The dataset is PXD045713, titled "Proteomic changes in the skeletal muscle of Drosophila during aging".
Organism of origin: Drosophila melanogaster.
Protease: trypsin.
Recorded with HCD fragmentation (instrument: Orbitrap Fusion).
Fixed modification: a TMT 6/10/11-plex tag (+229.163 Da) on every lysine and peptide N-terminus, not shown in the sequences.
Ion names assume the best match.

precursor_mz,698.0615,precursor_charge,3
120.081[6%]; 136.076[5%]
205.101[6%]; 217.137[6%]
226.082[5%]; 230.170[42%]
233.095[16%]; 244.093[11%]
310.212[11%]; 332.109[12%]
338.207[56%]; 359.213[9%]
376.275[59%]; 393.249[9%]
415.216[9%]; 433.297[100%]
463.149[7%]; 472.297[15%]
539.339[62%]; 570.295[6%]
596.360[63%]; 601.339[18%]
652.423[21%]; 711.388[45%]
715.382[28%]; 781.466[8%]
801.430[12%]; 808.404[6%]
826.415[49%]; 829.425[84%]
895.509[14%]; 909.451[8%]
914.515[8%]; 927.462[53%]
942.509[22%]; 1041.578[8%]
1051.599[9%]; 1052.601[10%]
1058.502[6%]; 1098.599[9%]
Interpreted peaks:
- 136.076: Imm-Y
- 230.170: tag ion
- 359.213: b1+
- 376.275: y1+
- 472.297: b2+
- 539.339: y2+
- 601.339: b3+
- 652.423: y3+
- 715.382: b4+
- 781.466: y4+
- 801.430: a5+
- 829.425: b5+
- 895.509: y5+
- 914.515: a6+
- 942.509: b6+
- 1041.578: b7+
- 1051.599: y7+
- 1052.601: y7+ iso1
- 1098.599: b8+
Shortlist:
#1 ELENNIVGVNEIYK (very high, 99%)
Calculated mass: 2091.1618 Da; Mass error: +0.4 ppm; Explained intensity: 48%; Bonds covered: 13 of 13; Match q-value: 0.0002; From protein: LD23667p (Syx7, Q7K0X9); Residues: 197-210; Organism: Drosophila melanogaster; Order not fixed by the main ion series: none